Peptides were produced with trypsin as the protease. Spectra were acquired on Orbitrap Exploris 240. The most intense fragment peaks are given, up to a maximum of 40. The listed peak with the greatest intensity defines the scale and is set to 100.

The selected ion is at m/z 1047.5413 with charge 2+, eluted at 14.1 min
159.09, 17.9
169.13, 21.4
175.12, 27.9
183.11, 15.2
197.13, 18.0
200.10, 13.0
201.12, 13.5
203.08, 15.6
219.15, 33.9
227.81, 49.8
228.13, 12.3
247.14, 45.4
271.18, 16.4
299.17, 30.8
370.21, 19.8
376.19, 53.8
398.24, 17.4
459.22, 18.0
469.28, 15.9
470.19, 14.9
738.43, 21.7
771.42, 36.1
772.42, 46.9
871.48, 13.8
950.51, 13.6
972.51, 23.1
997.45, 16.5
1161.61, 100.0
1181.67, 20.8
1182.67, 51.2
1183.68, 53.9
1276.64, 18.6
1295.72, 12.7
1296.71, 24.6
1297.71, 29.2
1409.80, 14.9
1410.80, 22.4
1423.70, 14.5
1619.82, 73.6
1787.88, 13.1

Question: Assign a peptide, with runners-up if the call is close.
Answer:
  FVEVPVFDPNPDFVFLGR | secure

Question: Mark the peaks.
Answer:
y1	175.12
y6	738.43
y8	950.51
y10	1161.61
y11	1276.64
y12	1423.70
y14	1619.82
b2	247.14
b3	376.19
a2	219.15
internal PVFD	459.22

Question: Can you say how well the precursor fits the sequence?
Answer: Expected m/z 1047.5384; deviation +2.8 ppm.

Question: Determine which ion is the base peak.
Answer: The ion y10 accounts for m/z 1161.61: the last 10 residues (PNPDFVFLGR), charge 1+.

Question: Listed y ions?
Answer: y1, y6, y8, y10, y11, y12 and y14.

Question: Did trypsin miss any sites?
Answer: It has none.